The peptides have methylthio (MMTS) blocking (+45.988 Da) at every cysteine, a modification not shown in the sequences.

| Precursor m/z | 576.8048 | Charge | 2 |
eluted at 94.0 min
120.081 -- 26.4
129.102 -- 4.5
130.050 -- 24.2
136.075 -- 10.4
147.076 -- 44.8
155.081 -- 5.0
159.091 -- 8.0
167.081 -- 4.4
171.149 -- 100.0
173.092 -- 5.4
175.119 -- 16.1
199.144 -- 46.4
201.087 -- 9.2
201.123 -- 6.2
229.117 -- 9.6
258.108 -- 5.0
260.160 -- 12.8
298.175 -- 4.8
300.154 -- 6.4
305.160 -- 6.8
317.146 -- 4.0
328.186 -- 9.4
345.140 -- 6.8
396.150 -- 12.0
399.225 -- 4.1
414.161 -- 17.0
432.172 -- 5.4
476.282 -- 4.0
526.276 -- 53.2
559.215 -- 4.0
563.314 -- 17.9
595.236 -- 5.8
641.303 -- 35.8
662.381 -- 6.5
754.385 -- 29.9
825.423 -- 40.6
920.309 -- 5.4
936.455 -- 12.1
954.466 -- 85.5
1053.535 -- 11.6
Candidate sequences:
* VVEAIDGFFR - 99%
Modifications: none
Formula: C54H81N13O15
Calculated mass: 1151.5975 Da
Precursor error: -2.1 ppm
Matched intensity: 71%
Cleavages seen: 7 of 9
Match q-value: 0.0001
Protein: AB hydrolase-1 domain-containing protein (MARPO_0030s0015, A0A2R6X835)
Position in protein: 384-393
Neutral mass: 1151.595 Da
Matched peaks:
mz,ion
120.081,imm(F)
171.149,a2
173.092,EA-CO internal
175.119,y1
199.144,b2
201.087,EA internal
201.123,VE-CO internal
229.117,VE internal
300.154,VEA internal
305.160,y2-NH3
328.186,b3
399.225,b4
526.276,y4
641.303,y5
754.385,y6
825.423,y7
936.455,y8-H2O
954.466,y8
1053.535,y9

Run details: Origin (species): Marchantia polymorpha. Protease used: trypsin. Instrument and fragmentation method: Orbitrap Exploris 480, HCD.